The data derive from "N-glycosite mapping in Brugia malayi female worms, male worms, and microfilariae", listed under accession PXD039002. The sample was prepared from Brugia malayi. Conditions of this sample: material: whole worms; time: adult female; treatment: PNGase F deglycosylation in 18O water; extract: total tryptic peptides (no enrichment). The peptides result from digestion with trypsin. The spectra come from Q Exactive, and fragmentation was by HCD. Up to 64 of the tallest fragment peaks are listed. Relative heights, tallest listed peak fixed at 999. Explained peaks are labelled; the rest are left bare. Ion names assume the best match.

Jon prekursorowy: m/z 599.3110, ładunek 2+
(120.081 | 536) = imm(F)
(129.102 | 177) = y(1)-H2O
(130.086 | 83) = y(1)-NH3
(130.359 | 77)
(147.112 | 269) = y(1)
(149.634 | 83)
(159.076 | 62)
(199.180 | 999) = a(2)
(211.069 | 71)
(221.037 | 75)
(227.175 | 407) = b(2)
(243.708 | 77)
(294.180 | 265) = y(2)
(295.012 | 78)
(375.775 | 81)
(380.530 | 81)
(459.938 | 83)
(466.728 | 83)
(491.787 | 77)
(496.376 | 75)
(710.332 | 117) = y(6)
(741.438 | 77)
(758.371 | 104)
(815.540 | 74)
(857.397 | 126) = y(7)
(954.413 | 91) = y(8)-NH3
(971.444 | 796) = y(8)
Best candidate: LLNFDSDVFK (0.99)
Mods: none | Elemental formula: C56H84N12O17 | Matched intensity: 75% | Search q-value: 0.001 | Taxon: Brugia malayi | Measured neutral mass: 1196.607 Da | Stretches of unproven order: D5-V8